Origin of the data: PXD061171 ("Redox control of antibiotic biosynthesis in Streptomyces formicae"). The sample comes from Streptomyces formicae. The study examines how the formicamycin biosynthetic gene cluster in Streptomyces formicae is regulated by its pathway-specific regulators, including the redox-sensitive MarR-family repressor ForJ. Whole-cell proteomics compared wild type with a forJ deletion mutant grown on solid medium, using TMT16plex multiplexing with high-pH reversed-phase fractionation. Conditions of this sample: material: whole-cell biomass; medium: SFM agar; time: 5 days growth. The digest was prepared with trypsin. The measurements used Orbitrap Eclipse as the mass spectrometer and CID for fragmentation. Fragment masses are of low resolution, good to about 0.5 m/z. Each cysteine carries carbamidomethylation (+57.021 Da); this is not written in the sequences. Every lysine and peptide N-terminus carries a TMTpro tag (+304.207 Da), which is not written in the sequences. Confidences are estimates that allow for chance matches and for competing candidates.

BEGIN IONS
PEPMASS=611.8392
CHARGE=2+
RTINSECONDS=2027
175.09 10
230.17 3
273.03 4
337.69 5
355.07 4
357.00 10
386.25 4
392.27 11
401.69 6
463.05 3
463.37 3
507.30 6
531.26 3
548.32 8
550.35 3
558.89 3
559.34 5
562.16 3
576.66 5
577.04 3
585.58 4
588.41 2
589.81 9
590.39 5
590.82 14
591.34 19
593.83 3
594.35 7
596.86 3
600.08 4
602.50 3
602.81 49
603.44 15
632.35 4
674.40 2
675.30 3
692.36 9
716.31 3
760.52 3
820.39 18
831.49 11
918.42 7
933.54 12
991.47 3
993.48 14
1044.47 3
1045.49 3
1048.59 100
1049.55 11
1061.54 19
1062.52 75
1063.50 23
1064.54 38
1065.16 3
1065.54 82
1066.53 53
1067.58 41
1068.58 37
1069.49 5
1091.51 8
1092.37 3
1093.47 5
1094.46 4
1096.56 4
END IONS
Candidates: {"SAQTQIDR": "toss-up", "SAQTQLDR": "toss-up"}
These differ only by I and L, which have the same mass.
What each peak is, assuming the first: y1 +R (175.09), y4 +QID (531.26), y5 +T (632.35), y6 +Q (760.52), y7 +A (831.49), b1 +S (392.27), b2 +A (463.37), b3 +Q (591.34), b4 +T (692.36), b5 +Q (820.39), b6 +I (933.54), b7 +D (1048.59), y2-17 (273.03), y3-17 (386.25), b4-18 (674.40), b4-17 (675.30), p-18^2 (602.81), b7 iso1 (1049.55)